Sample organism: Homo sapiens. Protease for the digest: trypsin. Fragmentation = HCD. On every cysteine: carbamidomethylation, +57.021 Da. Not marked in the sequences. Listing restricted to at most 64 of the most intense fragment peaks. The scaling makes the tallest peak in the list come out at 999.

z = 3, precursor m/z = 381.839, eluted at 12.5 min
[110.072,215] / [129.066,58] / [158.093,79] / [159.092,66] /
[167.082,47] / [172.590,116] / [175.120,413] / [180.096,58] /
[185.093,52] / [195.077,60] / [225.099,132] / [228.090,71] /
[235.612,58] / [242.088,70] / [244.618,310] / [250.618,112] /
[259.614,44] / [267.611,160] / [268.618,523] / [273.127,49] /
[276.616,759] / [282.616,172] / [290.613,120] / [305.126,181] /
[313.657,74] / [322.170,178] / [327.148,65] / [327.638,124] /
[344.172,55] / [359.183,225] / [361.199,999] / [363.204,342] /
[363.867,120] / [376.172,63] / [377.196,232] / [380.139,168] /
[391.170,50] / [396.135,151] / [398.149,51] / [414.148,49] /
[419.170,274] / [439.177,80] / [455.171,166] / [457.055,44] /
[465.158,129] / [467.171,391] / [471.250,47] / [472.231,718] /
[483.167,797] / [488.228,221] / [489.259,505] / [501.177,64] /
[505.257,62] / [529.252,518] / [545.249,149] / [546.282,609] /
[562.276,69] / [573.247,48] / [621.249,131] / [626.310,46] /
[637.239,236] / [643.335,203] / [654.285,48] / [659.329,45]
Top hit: EM(ox)HSPGQWR [0.99]
PTMs: oxidation on M2 | Theoretical neutral mass: 1142.4927 Da | Intensity explained: 53% | Cleavages seen: 6 of 8 | Source protein: Decapping and exoribonuclease protein (DXO, O77932) | Location: 259-267 | Organism: Homo sapiens | Observed mass: 1142.495 Da | Stretches of unproven order: E1-H3
Fragment assignments: 361.199 y2, 483.167 b4-H2O, 472.231 y3-NH3, 546.282 y4, 529.252 y4-NH3, 489.259 y3, 175.120 y1, 637.239 b6-H2O, 110.072 immonium H, 643.335 y5, 322.170 y5++, 396.135 b3-H2O, 225.099 HS internal, 290.613 b5-H2O++, 172.590 y2-NH3++, 158.093 y1-NH3, 313.657 y5-NH3++, 242.088 b4-H2O++, 159.092 immonium W, 501.177 b4, 344.172 y2-NH3, 185.093 SP internal, 414.148 b3, 471.250 y3-H2O, 167.082 SP-H2O internal, 626.310 y5-NH3